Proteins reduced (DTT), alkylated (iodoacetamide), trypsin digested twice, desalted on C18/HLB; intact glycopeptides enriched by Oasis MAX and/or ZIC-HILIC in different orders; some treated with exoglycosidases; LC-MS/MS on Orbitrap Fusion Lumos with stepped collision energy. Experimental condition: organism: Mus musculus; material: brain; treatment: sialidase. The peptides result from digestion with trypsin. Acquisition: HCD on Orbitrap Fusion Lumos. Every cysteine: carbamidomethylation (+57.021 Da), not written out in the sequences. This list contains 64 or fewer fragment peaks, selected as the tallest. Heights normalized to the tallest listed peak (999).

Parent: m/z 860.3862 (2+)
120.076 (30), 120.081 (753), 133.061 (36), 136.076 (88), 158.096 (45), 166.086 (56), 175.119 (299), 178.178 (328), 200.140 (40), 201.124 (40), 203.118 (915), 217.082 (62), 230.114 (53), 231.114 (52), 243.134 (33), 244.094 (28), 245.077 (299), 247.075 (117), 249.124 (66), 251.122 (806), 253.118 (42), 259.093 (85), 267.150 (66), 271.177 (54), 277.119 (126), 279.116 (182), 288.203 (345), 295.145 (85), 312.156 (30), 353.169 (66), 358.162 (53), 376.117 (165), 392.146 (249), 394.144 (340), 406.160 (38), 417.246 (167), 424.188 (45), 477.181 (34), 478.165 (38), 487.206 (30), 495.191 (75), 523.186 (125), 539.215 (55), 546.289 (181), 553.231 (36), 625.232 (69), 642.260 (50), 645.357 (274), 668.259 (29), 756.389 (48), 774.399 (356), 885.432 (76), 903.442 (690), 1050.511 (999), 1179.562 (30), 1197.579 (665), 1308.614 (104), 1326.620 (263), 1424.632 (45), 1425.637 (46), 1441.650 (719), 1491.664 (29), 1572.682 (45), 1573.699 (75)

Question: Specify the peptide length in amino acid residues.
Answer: Residue count: 13.

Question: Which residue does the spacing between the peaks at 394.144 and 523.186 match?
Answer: Taking the difference yields 129.042, in agreement with glutamate (E), residue mass 129.043.

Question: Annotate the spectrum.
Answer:
175.119	y1
288.203	y2
417.246	y3
546.289	y4
645.357	y5
774.399	y6
903.442	y7
1050.511	y8
1197.579	y9
1326.620	y10
1441.650	y11
1572.682	y12
279.116	b2
394.144	b3
523.186	b4
271.177	y2-NH3
756.389	y6-H2O
885.432	y7-H2O
1179.562	y9-H2O
1308.614	y10-H2O
1424.632	y11-NH3
251.122	a2
495.191	a4
217.082	int DE-CO
243.134	int EI
245.077	int DE
247.075	int MD
249.124	int EF-CO
259.093	int EQ(deam)
267.150	int FF-CO
277.119	int EF
295.145	int FF
358.162	int EQ(deam)V
376.117	int MDE
392.146	int DEF
406.160	int FEQ(deam)
424.188	int EFF
487.206	int EQ(deam)VE
539.215	int DEFF
553.231	int EFFE
120.081	imm F
1425.637	y11-NH3 isotope

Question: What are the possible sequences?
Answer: FMDEFFEQ(deam)VEEIR - 0.99

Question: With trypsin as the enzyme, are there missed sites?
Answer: The peptide contains none.

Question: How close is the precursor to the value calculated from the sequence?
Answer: The expected m/z is 860.3822, making the error +4.7 ppm.

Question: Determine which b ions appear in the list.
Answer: b2, b3 and b4.